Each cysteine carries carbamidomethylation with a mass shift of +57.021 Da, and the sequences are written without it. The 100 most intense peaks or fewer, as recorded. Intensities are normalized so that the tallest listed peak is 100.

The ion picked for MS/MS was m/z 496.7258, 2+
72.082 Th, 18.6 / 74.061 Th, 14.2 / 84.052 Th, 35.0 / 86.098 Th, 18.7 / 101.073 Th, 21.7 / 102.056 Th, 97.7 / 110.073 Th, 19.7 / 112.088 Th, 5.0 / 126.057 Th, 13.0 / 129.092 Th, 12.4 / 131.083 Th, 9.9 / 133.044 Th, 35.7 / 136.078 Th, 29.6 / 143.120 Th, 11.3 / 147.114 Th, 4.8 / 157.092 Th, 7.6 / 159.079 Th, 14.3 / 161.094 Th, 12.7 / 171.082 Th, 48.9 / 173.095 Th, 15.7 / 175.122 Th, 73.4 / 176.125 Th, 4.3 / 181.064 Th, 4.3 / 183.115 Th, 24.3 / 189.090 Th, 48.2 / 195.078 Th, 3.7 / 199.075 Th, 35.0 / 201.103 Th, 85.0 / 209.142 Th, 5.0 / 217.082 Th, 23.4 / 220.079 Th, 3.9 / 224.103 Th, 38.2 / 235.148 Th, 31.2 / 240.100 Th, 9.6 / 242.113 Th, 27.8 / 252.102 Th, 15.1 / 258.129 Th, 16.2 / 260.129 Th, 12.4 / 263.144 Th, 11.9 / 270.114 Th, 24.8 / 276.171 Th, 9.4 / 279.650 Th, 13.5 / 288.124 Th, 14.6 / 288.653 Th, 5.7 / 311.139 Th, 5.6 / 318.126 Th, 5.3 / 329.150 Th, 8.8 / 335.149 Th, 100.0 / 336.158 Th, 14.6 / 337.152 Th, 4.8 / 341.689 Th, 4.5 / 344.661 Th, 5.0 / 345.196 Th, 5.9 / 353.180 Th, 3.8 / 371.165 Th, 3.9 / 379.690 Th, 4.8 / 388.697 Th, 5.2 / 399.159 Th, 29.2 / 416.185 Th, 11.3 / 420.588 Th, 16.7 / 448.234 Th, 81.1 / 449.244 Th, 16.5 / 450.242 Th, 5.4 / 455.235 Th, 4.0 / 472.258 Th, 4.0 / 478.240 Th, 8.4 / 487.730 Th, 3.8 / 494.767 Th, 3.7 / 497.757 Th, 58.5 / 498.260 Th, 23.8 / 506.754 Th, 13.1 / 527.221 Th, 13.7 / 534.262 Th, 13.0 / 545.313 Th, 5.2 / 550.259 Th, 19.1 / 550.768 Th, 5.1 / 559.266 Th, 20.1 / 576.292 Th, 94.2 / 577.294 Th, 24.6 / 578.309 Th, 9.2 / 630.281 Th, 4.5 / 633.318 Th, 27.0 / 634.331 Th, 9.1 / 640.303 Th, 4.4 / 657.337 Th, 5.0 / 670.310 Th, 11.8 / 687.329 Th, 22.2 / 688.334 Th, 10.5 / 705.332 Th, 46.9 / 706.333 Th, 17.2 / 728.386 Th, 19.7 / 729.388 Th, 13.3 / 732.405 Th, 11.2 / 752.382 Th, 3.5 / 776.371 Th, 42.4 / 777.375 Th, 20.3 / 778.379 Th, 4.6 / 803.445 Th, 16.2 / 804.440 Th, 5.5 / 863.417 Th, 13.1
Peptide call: ESAEQICR (0.99)
Elemental formula: C38H65N13O16S
Calculated monoisotopic mass: 991.4393 Da
Intensity explained: 49%
Backbone bonds with an ion: 7 of 7
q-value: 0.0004
Protein's organism: Escherichia coli
Measured neutral mass: 991.437 Da
Order taken from the database: none
What each peak is:
- 175.122: y1 +R
- 335.149: y2 +C
- 448.234: y3 +I
- 576.292: y4 +Q
- 288.653: y4++
- 705.332: y5 +E
- 776.371: y6 +A
- 388.697: y6++
- 863.417: y7 +S
- 217.082: b2 +ES
- 288.124: b3 +A
- 318.126: y2-NH3
- 559.266: y4-NH3
- 687.329: y5-H2O
- 344.661: y5-NH3++
- 379.690: y6-H2O++
- 199.075: b2-H2O
- 270.114: b3-H2O
- 399.159: b4-H2O
- 640.303: b6-H2O
- 102.056: a1
- 189.090: a2
- 260.129: a3
- 487.730: prec-H2O++
- 86.098: Imm-L/I
- 112.088: Imm-R-NH3
- 133.044: Imm-C(cam)
- 176.125: y1 M+1
- 577.294: y4 M+1
- 688.334: y5-H2O M+1
- 706.333: y5 M+1
- 777.375: y6 M+1
- 778.379: y6 M+2

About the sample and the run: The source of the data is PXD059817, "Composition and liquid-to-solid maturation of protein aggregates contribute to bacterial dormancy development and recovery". This one is from Escherichia coli. The study examines how protein aggregation, especially of energy-related proteins, drives ATP depletion and dormancy in Escherichia coli, and how aggregates mature from liquid-like condensates to solid aggregates during the transition from persister to viable-but-nonculturable state. Insoluble protein aggregates were isolated from cultures and analysed by proteomics; only one run is deposited. Recorded for this sample: material: cells; extract: insoluble protein aggregates (detergent-washed pellet). The proteins were cleaved with trypsin. The spectra were recorded on Q Exactive HF.